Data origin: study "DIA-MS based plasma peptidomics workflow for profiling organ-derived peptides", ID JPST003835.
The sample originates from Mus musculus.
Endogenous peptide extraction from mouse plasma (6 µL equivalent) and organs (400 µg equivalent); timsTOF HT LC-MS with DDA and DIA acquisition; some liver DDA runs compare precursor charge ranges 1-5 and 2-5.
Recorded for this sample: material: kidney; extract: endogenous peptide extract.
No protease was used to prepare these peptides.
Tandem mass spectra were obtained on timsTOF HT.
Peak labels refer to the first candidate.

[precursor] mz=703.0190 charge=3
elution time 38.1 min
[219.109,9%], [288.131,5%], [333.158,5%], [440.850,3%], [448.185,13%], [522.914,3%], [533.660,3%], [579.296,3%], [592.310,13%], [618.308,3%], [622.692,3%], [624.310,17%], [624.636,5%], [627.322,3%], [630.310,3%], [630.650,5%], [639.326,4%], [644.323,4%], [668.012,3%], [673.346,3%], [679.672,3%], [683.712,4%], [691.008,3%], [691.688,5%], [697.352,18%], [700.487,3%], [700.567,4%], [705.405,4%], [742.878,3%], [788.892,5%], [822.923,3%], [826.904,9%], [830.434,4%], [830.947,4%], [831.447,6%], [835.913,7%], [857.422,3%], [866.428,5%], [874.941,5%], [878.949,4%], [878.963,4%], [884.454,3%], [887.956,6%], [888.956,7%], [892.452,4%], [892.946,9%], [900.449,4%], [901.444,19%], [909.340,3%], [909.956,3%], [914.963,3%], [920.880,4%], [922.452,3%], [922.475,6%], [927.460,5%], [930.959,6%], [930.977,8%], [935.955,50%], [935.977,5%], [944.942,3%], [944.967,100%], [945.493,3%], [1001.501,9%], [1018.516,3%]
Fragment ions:
m/z 830.434: y16++
m/z 887.956: y17++
m/z 592.310: y17+++
m/z 1018.516: y19++
m/z 219.109: b2
m/z 333.158: b3
m/z 448.185: b4
m/z 901.444: b17++
m/z 944.967: b18++
m/z 1001.501: b19++
m/z 878.949: y17-H2O++
m/z 935.977: y18-H2O++
m/z 857.422: b16-NH3++
m/z 892.452: b17-H2O++
m/z 892.946: b17-NH3++
m/z 935.955: b18-H2O++
m/z 697.352: precursor-NH3+++
Sequences that fit: {"AFNDGLNHLDSLKGTFASLS": "90%"}
Theoretical neutral mass: 2106.0382 Da
Precursor error: -1.4 ppm
Bonds covered: 7 of 19